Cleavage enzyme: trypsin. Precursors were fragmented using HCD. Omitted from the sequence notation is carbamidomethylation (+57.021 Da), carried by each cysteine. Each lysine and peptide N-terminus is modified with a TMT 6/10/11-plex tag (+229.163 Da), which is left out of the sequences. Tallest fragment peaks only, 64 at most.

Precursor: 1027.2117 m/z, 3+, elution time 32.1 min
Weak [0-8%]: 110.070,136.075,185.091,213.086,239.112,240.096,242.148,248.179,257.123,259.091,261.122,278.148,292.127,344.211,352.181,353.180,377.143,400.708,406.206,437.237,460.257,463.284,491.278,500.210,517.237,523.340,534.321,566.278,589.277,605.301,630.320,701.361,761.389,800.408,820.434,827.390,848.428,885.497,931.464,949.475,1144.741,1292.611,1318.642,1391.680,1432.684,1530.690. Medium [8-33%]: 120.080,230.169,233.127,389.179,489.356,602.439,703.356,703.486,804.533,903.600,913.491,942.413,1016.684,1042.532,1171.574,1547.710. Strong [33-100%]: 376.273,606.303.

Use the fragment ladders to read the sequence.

For the precursor at m/z 1027.2117 in charge state 3+, the neutral mass is 3078.613 Da.

Beginning at water plus a proton (19.018), read the y ions from the C-terminus:
y1 376.273: +357.255 = K(+229.16)
y2 489.356: +113.083 = L/I
y3 602.439: +113.083 = L/I
y4 703.486: +101.047 = T
y5 804.533: +101.047 = T
y6 903.600: +99.067 = V
y7 1016.684: +113.084 = L/I
y8 1144.741: +128.057 = Q
Between the last y ion and the whole peptide (MH+): 1934.88 = an unassigned stretch

b ladder from the N-terminus, baseline proton = 1.007:
b1 344.211: +343.204 = N with the terminal +229.16
b2 491.278: +147.067 = F
b3 606.303: +115.025 = D
b4 703.356: +97.053 = P
b5 800.408: +97.052 = P
b6 913.491: +113.083 = L/I
b7 1042.532: +129.041 = E
b8 1171.574: +129.042 = E
b9 1318.642: +147.068 = F
b10 1432.684: +114.042 = N
b11 1547.710: +115.026 = D

Across the two ladders, b 1547.710 to the complement of y 1144.741: 388.18 = an unassigned stretch

These steps get as far as NFDPPLEEFND(388.18 Da)QLVTTLLK, leaving the gaps open. I and L are not distinguished.

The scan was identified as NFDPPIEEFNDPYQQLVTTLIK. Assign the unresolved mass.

PYQ accounts for the 388.18 gap (calc. 388.175).
Peptide mass: 3078.632 Da (calculated).

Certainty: 0.99
Assignments: 606.303 = b3; 376.273 = y1; 804.533 = y5; 489.356 = y2; 903.600 = y6; 230.169 = whole tag; 703.486 = y4; 602.439 = y3; 120.080 = imm(F); 233.127 = internal PY-CO; 703.356 = b4; 913.491 = b6; 389.179 = internal PYQ; 1042.532 = b7; 1547.710 = b11; 1171.574 = b8; 1016.684 = y7; 136.075 = imm(Y); 261.122 = internal PY; 517.237 = internal PYQQ; 344.211 = b1; 491.278 = b2; 1144.741 = y8; 257.123 = internal QQ; 885.497 = a6; 437.237 = internal PPIE; 566.278 = internal PPIEE; 292.127 = internal YQ; 463.284 = a2; 1432.684 = b10; 259.091 = internal EE; 630.320 = internal PYQQL; 185.091 = internal DP-CO; 213.086 = internal DP; 377.143 = internal FND; 1318.642 = b9; 589.277 = b3-NH3; 800.408 = b5; 242.148 = internal QL; 1530.690 = b11-NH3